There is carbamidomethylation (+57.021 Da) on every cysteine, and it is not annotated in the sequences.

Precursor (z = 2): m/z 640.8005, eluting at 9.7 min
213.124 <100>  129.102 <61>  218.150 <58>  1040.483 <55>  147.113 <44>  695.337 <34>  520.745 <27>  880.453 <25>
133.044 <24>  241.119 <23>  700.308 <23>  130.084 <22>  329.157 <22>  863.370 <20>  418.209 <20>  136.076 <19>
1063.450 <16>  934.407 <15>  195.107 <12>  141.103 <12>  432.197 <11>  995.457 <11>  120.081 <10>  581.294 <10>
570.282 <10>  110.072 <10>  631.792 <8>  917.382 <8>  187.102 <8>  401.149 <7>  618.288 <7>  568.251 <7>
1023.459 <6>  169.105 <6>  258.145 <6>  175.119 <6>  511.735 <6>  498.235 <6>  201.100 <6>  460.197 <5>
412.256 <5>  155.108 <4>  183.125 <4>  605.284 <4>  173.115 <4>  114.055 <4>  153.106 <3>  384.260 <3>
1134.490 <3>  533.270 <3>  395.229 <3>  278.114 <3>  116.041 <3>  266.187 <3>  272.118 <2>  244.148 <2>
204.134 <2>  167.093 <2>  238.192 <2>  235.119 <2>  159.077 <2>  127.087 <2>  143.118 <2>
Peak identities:
114.055 a1
129.102 y1-H2O
130.084 y1-NH3
133.044 immonium C(cam)
136.076 immonium Y
147.113 y1
213.124 a2
218.150 y2
241.119 b2
278.114 int(NY)
401.149 b3
511.735 y8-H2O++
520.745 y8++
570.282 y9++
631.792 p-H2O++
880.453 y7
917.382 b7-NH3
934.407 b7
1023.459 y8-NH3
1040.483 y8
1063.450 b8
1134.490 b9
Best hit: [+26.0157]-DVCKNYQEAK
Reliability: fair, 80%
Alternative assignments: anything else (speculative, 20%)

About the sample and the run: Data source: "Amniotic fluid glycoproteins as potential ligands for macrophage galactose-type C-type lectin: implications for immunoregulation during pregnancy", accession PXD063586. Organism: Homo sapiens. Conditions of this sample: material: amniotic fluid. For digestion, trypsin was used. The experiment used Orbitrap Exploris 480 as its mass spectrometer.